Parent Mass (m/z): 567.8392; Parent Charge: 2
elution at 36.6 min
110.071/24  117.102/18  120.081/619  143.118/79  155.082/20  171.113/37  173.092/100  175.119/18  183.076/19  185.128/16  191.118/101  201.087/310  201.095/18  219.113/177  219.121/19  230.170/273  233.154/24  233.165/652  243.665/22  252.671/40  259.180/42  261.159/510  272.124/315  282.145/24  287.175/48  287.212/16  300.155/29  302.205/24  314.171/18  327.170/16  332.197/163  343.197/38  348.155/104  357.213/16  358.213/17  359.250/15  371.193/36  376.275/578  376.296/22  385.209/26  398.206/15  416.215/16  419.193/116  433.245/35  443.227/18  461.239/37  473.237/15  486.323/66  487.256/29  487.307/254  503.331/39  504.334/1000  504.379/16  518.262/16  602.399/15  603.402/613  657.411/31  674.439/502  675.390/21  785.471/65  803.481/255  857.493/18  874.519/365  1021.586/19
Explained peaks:
m/z 376.28: y1 +K(tmt)
m/z 504.33: y2 +Q
m/z 603.40: y3 +V
m/z 674.44: y4 +A
m/z 803.48: y5 +E
m/z 874.52: y6 +A
m/z 1021.59: y7 +F
m/z 261.16: b2 +LF
m/z 332.20: b3 +A
m/z 461.24: b4 +E
m/z 359.25: y1-NH3
m/z 486.32: y2-H2O
m/z 487.31: y2-NH3
m/z 657.41: y4-NH3
m/z 785.47: y5-H2O
m/z 857.49: y6-NH3
m/z 443.23: b4-H2O
m/z 233.17: a2
m/z 433.25: a4
m/z 143.12: internal AV-CO
m/z 171.11: internal AV
m/z 173.09: internal AE-CO
m/z 183.08: internal AE-H2O
m/z 191.12: internal FA-CO
m/z 201.09: internal AE
m/z 219.11: internal FA
m/z 272.12: internal AEA
m/z 282.15: internal EAV-H2O
m/z 300.16: internal EAV
m/z 348.16: internal FAE
m/z 371.19: internal AEAV
m/z 419.19: internal FAEA
m/z 120.08: immonium F
m/z 230.17: whole tag
Likeliest peptide: LFAEAVQK(tmt)
Probability correct: 99%
Runners-up: none
Modified residues: a TMT 6/10/11-plex tag on K8
Formula: C50[13C]4H88N11[15N]O14
Monoisotopic mass: 1133.6647 Da
Precursor mass error: -0.8 ppm
Bond coverage: 7 of 7
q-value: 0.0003
Protein's organism: Mus musculus
Observed mass: 1133.664 Da

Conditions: The biological source of the sample is Mus musculus. Sample details: strain: C57BL/6N; sex: male and female mixed in TMT set. The proteins were cleaved with trypsin. MS2 spectra: HCD, acquired on Orbitrap Exploris 240.